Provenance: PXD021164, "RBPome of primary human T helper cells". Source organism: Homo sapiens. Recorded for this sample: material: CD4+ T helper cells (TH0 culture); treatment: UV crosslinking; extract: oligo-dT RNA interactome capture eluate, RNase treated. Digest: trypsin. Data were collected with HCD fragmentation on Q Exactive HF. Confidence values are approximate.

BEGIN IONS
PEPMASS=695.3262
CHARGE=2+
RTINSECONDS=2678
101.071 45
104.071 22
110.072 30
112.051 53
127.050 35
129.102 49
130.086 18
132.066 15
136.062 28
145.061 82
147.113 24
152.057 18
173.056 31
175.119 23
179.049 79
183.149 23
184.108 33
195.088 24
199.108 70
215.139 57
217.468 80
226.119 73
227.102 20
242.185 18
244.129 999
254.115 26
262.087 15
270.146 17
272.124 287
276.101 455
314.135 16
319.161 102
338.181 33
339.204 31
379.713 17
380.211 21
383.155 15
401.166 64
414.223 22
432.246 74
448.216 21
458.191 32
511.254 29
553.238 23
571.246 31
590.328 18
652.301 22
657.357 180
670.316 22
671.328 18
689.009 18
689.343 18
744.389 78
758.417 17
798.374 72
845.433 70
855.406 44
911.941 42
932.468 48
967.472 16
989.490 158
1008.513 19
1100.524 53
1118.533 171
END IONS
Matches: {"D(cam)VEGSTSPQIGDK": "45%", "(cam)-DVEGSTSPQIGDK": "40%"}
The peaks do not settle the modification site.
Organism: Homo sapiens
Measured neutral mass: 1388.638 Da
Annotation for the leading candidate: a2 244.129, b2 272.124, y6 657.357, y11 1118.533, y10 989.490, y3 319.161, a1 145.061, y7 744.389, y4 432.246, int. PQ 226.119, y8 845.433, b3 401.166, y11-H2O 1100.524, y1-H2O 129.102, y9 932.468, immonium Q 101.071, b4 458.191, int. PQI 339.204, int. GD 173.056, int. PQIGD 511.254, b2-H2O 254.115, y1 147.113, y1-NH3 130.086, b3-H2O 383.155